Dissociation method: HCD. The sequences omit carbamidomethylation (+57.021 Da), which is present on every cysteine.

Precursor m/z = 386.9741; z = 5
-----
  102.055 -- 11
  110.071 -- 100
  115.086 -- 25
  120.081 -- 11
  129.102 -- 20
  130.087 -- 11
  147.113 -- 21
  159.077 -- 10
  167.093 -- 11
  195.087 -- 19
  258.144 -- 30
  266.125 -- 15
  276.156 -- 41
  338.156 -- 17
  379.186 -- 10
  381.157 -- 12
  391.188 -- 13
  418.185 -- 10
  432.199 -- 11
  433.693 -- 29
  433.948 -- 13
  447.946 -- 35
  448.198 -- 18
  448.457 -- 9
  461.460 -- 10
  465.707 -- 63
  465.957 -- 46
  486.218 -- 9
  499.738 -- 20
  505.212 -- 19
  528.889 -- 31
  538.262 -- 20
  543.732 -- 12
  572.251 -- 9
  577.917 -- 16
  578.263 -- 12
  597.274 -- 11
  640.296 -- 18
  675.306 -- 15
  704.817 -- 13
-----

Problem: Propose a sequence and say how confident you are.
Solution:
1) AAGHDAEGSHSHVHFDEK, probability 0.99

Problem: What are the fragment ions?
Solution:
147.113: y1
276.156: y2
391.188: y3
675.306: y5
338.156: y5^2+
499.738: y8^2+
379.186: y9^3+
640.296: y11^2+
704.817: y12^2+
577.917: y15^3+
129.102: y1-18
130.087: y1-17
258.144: y2-18
505.212: b6-18
115.086: a2
167.093: int GH-28
195.087: int GH
266.125: int AGH
102.055: imm. E
110.071: imm. H
120.081: imm. F

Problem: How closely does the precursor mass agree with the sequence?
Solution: By calculation the m/z is 386.9744, which means an error of -0.7 ppm.

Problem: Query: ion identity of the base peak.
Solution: m/z: 110.071 | Ion: imm. H | Description: the immonium ion of histidine